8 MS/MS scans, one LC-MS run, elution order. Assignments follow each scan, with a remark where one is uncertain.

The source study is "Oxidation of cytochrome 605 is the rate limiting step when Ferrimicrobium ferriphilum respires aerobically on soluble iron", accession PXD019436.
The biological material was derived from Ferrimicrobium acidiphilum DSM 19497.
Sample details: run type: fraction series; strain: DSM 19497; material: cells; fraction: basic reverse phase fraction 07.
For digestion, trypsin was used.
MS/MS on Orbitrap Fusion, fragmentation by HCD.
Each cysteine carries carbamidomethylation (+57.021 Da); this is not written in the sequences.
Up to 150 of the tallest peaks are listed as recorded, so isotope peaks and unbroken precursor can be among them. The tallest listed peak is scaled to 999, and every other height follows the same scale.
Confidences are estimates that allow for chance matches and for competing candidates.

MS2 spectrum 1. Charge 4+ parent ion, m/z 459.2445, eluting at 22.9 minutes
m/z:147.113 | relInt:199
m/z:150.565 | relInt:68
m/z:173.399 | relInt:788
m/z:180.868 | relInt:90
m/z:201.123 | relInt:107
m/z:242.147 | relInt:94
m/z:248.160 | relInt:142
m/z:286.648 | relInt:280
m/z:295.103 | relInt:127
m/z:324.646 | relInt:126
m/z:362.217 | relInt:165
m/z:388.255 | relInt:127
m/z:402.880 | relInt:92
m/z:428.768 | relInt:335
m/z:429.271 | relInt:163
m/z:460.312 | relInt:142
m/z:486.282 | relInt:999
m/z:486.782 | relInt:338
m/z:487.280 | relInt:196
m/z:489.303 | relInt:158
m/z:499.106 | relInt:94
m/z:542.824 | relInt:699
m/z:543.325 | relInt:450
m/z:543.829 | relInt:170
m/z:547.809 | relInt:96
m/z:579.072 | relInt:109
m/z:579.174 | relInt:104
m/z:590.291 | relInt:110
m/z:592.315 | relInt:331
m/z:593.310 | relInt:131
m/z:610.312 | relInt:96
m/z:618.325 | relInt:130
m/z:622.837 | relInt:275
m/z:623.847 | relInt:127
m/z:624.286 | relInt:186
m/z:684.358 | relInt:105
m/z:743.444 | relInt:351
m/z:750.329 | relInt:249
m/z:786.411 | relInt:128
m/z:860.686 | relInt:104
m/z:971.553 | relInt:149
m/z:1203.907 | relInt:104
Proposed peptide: none found
Measured neutral mass: 1832.949 Da

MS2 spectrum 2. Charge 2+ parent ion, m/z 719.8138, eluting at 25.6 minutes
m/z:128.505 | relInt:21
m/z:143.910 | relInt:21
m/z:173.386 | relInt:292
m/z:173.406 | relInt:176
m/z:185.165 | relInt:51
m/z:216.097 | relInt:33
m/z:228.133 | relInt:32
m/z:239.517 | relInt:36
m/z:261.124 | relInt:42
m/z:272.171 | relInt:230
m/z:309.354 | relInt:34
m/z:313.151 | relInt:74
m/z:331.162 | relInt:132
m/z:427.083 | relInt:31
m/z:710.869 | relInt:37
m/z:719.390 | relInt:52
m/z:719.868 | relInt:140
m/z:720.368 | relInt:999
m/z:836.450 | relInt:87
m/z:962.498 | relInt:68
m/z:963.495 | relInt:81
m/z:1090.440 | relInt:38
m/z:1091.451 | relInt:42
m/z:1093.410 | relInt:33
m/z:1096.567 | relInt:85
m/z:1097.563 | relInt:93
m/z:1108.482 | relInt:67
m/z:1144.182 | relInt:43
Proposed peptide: no confident match
Measured neutral mass: 1437.613 Da

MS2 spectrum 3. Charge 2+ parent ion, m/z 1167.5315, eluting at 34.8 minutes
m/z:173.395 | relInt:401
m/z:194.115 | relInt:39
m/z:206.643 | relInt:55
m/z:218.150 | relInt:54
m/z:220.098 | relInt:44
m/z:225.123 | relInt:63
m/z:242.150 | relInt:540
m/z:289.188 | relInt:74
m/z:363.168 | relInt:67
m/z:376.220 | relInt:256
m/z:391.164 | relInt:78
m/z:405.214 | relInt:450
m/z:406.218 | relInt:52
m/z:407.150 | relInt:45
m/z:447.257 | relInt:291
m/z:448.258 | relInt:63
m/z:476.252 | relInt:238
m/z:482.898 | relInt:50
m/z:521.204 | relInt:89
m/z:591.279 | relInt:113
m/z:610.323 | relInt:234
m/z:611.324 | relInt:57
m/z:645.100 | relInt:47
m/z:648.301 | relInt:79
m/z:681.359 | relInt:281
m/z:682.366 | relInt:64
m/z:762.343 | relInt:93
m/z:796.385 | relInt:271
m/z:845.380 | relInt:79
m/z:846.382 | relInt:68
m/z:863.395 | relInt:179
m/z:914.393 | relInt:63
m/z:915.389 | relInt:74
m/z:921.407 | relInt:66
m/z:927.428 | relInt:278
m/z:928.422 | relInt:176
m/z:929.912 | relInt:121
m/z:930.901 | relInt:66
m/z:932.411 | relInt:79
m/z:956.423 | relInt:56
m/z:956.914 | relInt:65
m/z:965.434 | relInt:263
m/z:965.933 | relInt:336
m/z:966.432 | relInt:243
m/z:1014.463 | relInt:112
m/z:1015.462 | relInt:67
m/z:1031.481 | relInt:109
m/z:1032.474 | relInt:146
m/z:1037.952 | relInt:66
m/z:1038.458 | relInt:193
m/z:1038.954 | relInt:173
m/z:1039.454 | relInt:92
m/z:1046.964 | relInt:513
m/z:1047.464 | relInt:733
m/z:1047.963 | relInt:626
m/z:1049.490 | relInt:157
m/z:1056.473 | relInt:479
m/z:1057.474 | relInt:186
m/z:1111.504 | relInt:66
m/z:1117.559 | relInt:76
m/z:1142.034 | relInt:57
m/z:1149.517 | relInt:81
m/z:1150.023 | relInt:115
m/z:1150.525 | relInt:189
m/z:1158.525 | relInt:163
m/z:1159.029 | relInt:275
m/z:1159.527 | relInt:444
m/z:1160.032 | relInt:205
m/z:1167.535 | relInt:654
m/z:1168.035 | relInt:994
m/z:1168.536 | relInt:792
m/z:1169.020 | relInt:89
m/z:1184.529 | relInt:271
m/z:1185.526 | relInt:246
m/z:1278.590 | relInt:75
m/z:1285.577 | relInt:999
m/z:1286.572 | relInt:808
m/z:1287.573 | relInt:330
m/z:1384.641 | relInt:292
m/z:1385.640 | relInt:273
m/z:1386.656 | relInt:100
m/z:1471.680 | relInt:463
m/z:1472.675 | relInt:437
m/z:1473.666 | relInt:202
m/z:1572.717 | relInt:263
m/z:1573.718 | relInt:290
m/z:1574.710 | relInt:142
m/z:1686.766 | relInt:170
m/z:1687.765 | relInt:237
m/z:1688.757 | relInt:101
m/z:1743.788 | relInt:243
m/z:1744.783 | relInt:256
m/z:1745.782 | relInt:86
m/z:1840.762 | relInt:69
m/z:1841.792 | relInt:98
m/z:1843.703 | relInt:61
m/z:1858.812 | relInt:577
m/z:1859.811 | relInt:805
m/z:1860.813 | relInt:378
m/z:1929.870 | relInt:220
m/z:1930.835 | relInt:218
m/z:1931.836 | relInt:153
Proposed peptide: unassigned
Measured neutral mass: 2333.048 Da

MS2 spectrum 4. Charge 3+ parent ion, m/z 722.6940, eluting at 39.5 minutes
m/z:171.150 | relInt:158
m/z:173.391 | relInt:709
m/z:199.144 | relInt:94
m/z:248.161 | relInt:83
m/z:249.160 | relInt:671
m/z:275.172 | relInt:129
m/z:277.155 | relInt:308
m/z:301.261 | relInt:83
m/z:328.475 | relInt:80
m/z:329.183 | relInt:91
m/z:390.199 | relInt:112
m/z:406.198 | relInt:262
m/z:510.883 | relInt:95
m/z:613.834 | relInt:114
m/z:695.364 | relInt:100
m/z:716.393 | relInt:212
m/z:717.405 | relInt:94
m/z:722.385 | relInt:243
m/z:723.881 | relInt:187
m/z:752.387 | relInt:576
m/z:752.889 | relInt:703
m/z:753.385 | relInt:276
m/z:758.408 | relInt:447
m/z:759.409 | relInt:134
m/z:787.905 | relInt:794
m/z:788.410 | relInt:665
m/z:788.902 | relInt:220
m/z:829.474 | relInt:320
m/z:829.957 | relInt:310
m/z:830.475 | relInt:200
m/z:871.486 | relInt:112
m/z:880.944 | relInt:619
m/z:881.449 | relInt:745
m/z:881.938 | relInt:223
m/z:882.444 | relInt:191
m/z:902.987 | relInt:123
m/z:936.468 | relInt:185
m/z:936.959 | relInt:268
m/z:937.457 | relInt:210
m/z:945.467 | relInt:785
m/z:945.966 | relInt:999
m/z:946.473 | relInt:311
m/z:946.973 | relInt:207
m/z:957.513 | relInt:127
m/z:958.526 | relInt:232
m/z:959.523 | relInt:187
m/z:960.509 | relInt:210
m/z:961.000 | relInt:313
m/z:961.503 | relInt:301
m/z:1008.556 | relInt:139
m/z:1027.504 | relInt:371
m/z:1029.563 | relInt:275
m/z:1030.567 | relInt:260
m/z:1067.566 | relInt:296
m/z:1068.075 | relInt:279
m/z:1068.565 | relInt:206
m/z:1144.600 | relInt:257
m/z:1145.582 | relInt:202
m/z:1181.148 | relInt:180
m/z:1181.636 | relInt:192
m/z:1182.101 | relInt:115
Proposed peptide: not identified
Measured neutral mass: 2165.060 Da

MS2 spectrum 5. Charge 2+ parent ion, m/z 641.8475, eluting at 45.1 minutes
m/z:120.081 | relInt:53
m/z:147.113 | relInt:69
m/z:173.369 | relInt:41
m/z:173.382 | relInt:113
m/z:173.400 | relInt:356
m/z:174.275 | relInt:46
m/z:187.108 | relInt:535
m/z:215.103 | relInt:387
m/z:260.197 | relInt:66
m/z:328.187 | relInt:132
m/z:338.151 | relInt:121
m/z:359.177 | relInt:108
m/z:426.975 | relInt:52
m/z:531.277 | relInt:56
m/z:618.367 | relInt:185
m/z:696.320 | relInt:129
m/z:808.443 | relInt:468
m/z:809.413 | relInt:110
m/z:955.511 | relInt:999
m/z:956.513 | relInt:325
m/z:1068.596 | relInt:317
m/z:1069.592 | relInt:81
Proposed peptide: unknown
Measured neutral mass: 1281.680 Da

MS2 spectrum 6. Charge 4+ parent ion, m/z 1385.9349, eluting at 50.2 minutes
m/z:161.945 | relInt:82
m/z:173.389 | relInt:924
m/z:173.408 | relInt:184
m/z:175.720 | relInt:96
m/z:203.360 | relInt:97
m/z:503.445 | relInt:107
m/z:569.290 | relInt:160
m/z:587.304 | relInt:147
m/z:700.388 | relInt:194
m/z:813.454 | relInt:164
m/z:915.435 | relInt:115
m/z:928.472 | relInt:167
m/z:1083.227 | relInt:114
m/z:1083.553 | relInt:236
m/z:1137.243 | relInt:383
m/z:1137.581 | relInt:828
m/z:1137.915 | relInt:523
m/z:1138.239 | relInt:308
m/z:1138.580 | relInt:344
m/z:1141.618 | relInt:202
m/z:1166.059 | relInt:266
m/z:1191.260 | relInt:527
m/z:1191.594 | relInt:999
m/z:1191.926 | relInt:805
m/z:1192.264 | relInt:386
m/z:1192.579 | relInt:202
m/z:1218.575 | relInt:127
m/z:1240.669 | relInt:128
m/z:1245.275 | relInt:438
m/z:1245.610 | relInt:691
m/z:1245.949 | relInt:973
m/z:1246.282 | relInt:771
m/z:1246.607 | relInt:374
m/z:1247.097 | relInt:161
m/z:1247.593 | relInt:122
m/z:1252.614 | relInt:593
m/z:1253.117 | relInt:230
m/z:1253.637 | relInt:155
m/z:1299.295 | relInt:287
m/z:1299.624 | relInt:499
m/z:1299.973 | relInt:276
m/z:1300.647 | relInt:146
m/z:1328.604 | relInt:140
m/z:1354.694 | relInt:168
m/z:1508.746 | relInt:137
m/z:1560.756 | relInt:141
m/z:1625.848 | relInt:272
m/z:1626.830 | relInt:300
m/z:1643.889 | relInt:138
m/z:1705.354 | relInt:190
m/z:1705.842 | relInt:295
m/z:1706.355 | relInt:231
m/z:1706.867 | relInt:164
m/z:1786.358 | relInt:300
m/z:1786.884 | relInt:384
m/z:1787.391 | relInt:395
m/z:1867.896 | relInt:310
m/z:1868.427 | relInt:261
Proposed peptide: unknown
Measured neutral mass: 5539.710 Da

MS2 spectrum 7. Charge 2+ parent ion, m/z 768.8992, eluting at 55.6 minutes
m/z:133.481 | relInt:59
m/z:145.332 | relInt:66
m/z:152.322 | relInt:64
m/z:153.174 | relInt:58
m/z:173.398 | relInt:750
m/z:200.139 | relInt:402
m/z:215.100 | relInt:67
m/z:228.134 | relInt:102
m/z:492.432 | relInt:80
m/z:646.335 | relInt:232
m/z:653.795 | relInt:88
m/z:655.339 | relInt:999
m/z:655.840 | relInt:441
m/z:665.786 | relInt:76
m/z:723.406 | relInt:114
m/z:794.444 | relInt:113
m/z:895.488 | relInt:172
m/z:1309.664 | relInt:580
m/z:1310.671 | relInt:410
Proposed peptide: unidentified
Measured neutral mass: 1535.784 Da

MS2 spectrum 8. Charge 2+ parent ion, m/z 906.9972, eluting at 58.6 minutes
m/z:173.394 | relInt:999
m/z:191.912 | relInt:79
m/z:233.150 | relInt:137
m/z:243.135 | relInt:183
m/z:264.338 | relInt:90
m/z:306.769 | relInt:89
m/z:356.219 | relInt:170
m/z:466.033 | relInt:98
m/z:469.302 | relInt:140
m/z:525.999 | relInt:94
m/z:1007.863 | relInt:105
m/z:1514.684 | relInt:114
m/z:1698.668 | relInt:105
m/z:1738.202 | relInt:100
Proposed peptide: no reliable match
Measured neutral mass: 1811.980 Da